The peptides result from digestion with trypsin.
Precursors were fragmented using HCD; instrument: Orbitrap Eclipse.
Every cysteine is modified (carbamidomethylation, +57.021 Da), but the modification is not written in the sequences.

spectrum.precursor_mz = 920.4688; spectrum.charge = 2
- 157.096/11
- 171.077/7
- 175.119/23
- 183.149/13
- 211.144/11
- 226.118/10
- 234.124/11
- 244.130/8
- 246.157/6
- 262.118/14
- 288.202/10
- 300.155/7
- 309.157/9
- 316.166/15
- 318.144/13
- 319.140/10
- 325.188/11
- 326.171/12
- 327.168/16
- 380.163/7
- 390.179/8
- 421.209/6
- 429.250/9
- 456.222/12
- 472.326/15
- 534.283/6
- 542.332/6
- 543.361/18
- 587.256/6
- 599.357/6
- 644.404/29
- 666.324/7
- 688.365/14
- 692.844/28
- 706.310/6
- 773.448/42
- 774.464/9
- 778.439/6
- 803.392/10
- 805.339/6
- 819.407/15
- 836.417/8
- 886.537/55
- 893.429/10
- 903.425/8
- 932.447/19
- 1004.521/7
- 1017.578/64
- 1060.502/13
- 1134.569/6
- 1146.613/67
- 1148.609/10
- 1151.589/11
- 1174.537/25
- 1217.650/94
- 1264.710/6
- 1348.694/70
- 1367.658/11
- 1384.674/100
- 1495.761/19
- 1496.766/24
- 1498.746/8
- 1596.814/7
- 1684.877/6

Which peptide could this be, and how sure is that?
GVSTFMAEMLETAAILR (confident)

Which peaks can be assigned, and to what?
157.096 (b2); 175.119 (y1); 226.118 (b3-H2O); 244.130 (b3); 288.202 (y2); 327.168 (b4-H2O); 380.163 (TFM internal); 472.326 (y4); 543.361 (y5); 644.404 (y6); 773.448 (y7); 805.339 (b8-H2O); 886.537 (y8); 1017.578 (y9); 1146.613 (y10); 1217.650 (y11); 1348.694 (y12); 1495.761 (y13); 1496.766 (y13 isotope); 1596.814 (y14)

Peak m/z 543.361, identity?
Assignment for m/z 543.361: y5, i.e. the last 5 residues (AAILR), charge 1+.

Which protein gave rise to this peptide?
DNA mismatch repair protein (Msh2, A0A8C2QPM9), residues 721 to 737; the same sequence is also encoded elsewhere (other genes: 1).

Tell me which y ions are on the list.
y1, y2, y4, y5, y6, y7, y8, y9, y10, y11, y12, y13 and y14.